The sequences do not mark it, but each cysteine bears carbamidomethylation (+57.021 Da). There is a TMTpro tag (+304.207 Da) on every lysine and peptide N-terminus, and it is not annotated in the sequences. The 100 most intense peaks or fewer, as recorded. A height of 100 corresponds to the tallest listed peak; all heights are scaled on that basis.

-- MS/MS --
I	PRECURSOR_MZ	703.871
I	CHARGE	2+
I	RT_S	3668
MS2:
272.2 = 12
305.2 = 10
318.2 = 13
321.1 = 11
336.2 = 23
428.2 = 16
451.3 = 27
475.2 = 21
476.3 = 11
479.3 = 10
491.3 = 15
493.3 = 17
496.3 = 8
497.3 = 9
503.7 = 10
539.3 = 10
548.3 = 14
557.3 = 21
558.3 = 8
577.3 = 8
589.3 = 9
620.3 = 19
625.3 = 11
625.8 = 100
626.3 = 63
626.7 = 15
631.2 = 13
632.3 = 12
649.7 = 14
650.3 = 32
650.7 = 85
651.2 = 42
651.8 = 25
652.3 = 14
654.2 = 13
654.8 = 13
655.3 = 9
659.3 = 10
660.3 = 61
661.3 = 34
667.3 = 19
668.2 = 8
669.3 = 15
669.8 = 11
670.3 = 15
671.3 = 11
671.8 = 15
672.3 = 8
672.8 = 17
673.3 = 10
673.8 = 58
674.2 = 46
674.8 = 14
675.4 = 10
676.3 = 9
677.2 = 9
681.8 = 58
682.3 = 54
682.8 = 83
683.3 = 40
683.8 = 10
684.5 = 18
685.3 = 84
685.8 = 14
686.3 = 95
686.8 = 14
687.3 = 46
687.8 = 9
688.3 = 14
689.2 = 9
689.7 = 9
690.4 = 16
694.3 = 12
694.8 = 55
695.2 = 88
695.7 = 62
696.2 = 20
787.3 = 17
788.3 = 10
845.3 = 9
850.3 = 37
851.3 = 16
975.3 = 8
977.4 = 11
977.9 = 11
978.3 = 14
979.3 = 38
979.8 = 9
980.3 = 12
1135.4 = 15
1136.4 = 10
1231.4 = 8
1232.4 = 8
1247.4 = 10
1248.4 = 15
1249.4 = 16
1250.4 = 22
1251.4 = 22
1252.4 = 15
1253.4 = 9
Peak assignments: [(686.3, "y5"), (695.7, "precursor-NH3 2+"), (694.8, "precursor-H2O 2+"), (979.3, "b5"), (850.3, "b4"), (557.3, "y4"), (620.3, "b2"), (787.3, "y6"), (851.3, "b4 13C"), (428.2, "y3"), (491.3, "b1"), (1135.4, "b6"), (272.2, "y2"), (1136.4, "b6 13C"), (788.3, "y6 13C"), (1232.4, "b7"), (558.3, "y4 13C")]
Potential peptides:
- WETEERPR (prob. 99%)
PTMs: only the fixed ones | Share of listed intensity explained: 20% | Bonds covered: 7 of 7 | Protein match: Peroxiredoxin-4 (PRDX4, Q13162) | Residues: 38-45 | Species: Homo sapiens | Neutral mass: 1405.727 Da | Specificity: one end was not made by the enzyme | Order not shown by the fragments: none

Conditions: The sample comes from Homo sapiens. This study develops PALBOX, a cyclobutane diazirine alkyne photoaffinity tag with reduced pH-dependent labeling, and tests it on small molecule probes in human cells. Mass spectrometry was used to identify labeled proteins and to map probe binding sites, for example on cereblon. Digest: trypsin. Peptides were fragmented with CID and the spectra were recorded on Orbitrap Fusion Lumos. Fragment tolerance: 0.5 m/z.